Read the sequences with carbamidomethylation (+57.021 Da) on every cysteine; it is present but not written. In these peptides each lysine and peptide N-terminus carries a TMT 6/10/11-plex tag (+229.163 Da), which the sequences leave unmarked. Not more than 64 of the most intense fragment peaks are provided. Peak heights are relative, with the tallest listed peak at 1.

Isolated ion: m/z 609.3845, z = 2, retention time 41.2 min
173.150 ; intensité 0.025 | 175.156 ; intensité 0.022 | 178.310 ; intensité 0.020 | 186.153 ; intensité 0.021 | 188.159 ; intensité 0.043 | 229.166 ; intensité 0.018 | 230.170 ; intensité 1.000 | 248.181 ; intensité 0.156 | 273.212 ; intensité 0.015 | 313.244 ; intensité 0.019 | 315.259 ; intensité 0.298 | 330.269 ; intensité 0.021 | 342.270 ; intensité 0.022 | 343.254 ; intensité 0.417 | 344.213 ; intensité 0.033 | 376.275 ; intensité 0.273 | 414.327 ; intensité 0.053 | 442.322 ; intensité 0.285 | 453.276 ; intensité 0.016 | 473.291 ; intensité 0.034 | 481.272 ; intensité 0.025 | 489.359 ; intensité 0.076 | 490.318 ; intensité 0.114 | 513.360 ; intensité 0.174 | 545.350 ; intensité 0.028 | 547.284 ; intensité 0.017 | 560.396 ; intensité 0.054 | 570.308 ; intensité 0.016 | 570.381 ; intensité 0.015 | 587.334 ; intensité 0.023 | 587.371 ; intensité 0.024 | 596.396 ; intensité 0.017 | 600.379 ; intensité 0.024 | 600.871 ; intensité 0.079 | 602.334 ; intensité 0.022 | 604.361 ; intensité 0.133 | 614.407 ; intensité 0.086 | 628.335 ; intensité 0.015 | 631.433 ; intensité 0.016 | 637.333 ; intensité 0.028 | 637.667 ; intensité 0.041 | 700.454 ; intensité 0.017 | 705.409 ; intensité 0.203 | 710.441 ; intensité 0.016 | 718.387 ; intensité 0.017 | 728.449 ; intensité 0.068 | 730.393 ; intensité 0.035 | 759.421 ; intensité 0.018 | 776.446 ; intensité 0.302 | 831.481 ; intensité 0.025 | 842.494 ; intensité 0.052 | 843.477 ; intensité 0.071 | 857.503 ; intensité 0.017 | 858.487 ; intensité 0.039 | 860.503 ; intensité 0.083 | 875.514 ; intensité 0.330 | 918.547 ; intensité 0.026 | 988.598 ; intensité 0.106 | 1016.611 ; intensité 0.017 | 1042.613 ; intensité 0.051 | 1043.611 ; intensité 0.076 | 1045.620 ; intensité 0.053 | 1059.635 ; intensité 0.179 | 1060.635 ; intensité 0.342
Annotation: 376.275 [y1] | 490.318 [y2] | 604.361 [y3] | 705.409 [y4] | 776.446 [y5] | 875.514 [y6] | 343.254 [b1] | 442.322 [b2] | 513.360 [b3] | 614.407 [b4] | 728.449 [b5] | 842.494 [b6] | 473.291 [y2-17] | 587.334 [y3-17] | 759.421 [y5-17] | 857.503 [y6-18] | 858.487 [y6-17] | 596.396 [b4-18] | 710.441 [b5-18] | 315.259 [a1] | 414.327 [a2] | 700.454 [a5] | 600.379 [prec-18^2+] | 600.871 [prec-17^2+] | 230.170 [whole tag]
Candidate sequences: {"IVATNNK": "high"}
Mods: only the fixed ones
Formula: C48[13C]8H98N12[15N]2O15
Calculated monoisotopic mass: 1216.7545 Da
Precursor error: -0.1 ppm
Bonds covered: 6 of 6
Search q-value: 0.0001
Taxon: Mus musculus
Residues whose order the peaks leave open: none
Looks chimeric with: ATAEQLK, charge 2, m/z 609.88; its peaks: 489.359 [y2] | 602.334 [b4] | 730.393 [b5] | 843.477 [b6] | 918.547 [y6]

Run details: Organism(s): Mus musculus. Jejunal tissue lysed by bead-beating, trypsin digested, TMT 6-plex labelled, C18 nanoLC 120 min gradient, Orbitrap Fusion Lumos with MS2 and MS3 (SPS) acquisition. Recorded for this sample: material: jejunal tissue. The peptides result from digestion with trypsin. Instrument used: Orbitrap Fusion Lumos. Fragmentation used: HCD.